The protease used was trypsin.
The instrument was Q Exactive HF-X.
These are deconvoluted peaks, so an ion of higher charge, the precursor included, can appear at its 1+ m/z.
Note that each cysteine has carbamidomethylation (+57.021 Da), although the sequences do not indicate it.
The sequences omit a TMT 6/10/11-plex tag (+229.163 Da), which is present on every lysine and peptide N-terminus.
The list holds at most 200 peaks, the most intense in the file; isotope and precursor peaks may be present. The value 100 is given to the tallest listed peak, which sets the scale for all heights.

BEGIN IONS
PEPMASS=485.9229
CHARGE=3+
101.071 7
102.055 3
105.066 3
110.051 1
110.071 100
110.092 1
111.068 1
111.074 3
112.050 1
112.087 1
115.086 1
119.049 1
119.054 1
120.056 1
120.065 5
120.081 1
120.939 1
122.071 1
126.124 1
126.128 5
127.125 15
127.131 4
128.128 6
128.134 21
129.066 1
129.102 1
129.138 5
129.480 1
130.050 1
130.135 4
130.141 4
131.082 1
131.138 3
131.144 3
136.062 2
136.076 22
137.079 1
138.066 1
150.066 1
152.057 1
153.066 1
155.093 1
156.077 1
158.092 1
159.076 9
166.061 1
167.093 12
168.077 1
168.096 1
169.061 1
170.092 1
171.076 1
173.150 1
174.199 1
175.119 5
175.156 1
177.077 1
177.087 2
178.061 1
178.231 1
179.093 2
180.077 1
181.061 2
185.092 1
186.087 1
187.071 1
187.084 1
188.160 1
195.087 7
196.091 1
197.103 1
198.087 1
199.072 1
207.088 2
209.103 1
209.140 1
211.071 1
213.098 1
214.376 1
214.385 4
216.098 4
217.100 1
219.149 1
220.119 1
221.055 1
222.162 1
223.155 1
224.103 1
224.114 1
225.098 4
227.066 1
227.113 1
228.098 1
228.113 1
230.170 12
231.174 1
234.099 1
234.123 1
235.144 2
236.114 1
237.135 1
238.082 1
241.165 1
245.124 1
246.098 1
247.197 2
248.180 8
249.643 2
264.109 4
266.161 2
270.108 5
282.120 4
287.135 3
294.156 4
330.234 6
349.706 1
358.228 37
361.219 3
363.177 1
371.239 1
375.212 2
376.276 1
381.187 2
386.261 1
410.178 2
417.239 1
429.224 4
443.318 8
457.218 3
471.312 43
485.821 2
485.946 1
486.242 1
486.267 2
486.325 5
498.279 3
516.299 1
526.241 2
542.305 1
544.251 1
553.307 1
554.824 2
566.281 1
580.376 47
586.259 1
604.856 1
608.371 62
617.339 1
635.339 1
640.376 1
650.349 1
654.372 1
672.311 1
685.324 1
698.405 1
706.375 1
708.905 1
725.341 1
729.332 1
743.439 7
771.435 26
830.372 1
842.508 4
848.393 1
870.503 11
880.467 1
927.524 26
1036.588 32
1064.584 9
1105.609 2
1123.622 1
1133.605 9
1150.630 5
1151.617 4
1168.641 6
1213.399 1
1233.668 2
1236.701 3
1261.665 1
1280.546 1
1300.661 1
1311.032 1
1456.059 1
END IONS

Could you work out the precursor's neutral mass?
Result 1454.747 Da; calc: (m/z − 1.00728) × 3.

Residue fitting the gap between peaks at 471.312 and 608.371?
For a gap of 137.059, the match is histidine (H), with residue mass 137.059.

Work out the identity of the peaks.
y1 +T (120.065), y2 +G (177.087), y6 (586.259), y7 +V (685.324), y8 +Y (848.393), b1 +Q (358.228), b2 +L (471.312), b3 +H (608.371), b4 +Y (771.435), b5 +V (870.503), b6 +G (927.524), b7 +H (1064.584), b8 +S (1151.617), y1-H2O (102.055), y2-H2O (159.076), y3-H2O (287.135), y8-H2O (830.372), b8-H2O (1133.605), b9-H2O (1261.665), a1 (330.234), a2 (443.318), a3 (580.376), a4 (743.439), a5 (842.508), a7 (1036.588), a8 (1123.622), QG-CO internal (158.092), GH-CO internal (167.093), QG internal (186.087), GH internal (195.087), HS-CO internal (197.103), SQ-H2O internal (198.087), HS-H2O internal (207.088), SQ internal (216.098), HS internal (225.098), GHS-H2O internal (264.109), GHS internal (282.120), VGH internal (294.156), VGHS internal (381.187), GHSQ internal (410.178), HYVG internal (457.218), Imm-Q (101.071), Imm-H (110.071), Imm-Y (136.076), intact tag (230.170), tag reporter (126.124), tag reporter (126.128), tag reporter (127.125), tag reporter (127.131), tag reporter (128.128), tag reporter (128.134), tag reporter (129.138), tag reporter (130.135), tag reporter (130.141), tag reporter (131.138), tag reporter (131.144), Imm-H 13C (111.074), Imm-Y 13C (137.079), GH-CO internal 13C (168.096), GH internal 13C (196.091), SQ internal 13C (217.100), intact tag 13C (231.174)

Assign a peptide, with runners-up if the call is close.
1. QLHYVGHSQGT (0.99)

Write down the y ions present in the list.
y1, y2, y6, y7 and y8.

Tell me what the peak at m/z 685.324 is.
m/z 685.324 = y7; the last 7 residues (VGHSQGT), charge 1+.